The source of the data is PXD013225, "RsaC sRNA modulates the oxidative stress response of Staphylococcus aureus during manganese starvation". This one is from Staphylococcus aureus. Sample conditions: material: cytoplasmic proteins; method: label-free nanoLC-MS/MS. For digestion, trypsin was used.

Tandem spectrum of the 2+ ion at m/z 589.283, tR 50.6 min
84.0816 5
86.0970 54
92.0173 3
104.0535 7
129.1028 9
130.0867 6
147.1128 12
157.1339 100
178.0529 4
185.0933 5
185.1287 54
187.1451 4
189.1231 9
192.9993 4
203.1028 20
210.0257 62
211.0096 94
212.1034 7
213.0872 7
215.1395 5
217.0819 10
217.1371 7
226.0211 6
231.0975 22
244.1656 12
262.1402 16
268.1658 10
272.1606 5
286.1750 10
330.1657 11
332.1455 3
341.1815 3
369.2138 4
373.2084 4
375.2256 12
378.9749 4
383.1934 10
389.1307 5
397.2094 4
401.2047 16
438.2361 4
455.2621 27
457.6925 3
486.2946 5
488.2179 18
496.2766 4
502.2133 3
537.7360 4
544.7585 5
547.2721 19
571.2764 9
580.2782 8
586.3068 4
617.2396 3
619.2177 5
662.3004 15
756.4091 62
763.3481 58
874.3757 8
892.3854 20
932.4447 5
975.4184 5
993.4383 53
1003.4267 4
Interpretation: ALTETDGDIDK - confident
Mods: none | Chemical formula: C48H80N12O22 | Protein match: Elongation factor Ts (tsf, P64054) | Protein positions: 26-36 | Organism: Staphylococcus aureus | Observed mass: 1176.551 Da | Order not shown by the fragments: A1-L2, G7-D8
Peak assignments: 147.1128: y1 +K | 262.1402: y2 +D | 375.2256: y3 +I | 547.2721: y5 +GD | 662.3004: y6 +D | 763.3481: y7 +T | 892.3854: y8 +E | 993.4383: y9 +T | 185.1287: b2 +AL | 286.1750: b3 +T | 129.1028: y1-H2O | 130.0867: y1-NH3 | 874.3757: y8-H2O | 488.2179: y9-H2O++ | 544.7585: y10-H2O++ | 268.1658: b3-H2O | 397.2094: b4-H2O | 157.1339: a2 | 580.2782: prec-H2O++ | 187.1451: internal-LT-CO | 203.1028: internal-TE-CO | 213.0872: internal-TE-H2O | 215.1395: internal-LT | 217.0819: internal-TD | 231.0975: internal-TE | 332.1455: internal-TET | 389.1307: internal-TDGD | 84.0816: immonium K-NH3 | 86.0970: immonium L/I